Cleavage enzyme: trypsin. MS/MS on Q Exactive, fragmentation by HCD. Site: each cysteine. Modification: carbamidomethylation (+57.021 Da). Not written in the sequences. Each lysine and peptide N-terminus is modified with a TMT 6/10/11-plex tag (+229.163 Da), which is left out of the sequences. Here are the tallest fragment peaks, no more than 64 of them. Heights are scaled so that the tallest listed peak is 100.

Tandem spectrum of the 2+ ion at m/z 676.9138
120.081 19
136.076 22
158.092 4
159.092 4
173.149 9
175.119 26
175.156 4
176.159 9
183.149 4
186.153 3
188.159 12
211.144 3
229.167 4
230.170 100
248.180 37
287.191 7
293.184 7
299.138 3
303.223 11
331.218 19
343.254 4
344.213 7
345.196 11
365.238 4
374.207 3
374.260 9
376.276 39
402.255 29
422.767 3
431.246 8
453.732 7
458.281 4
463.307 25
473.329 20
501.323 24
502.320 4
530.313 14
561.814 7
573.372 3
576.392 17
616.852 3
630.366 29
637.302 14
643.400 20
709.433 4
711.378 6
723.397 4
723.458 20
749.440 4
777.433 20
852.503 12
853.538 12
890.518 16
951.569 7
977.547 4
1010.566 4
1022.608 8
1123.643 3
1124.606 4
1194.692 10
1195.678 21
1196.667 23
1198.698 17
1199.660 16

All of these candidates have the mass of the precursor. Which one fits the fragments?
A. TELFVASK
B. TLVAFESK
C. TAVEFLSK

C - TAVEFLSK. Series b and y, matched ions: 6 for A, 6 for B and 14 for C.

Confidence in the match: very strong
Ions assigned:
| m/z | ion |
|---|---|
| 230.170 | tag ion |
| 376.276 | y1+ |
| 630.366 | b4+ |
| 402.255 | b2+ |
| 463.307 | y2+ |
| 501.323 | b3+ |
| 777.433 | b5+ |
| 723.458 | y4+ |
| 473.329 | a3+ |
| 120.081 | imm F |
| 331.218 | b1+ |
| 576.392 | y3+ |
| 890.518 | b6+ |
| 852.503 | y5+ |
| 303.223 | a1+ |
| 374.260 | a2+ |
| 1022.608 | y7+ |
| 951.569 | y6+ |
| 977.547 | b7+ |
| 749.440 | a5+ |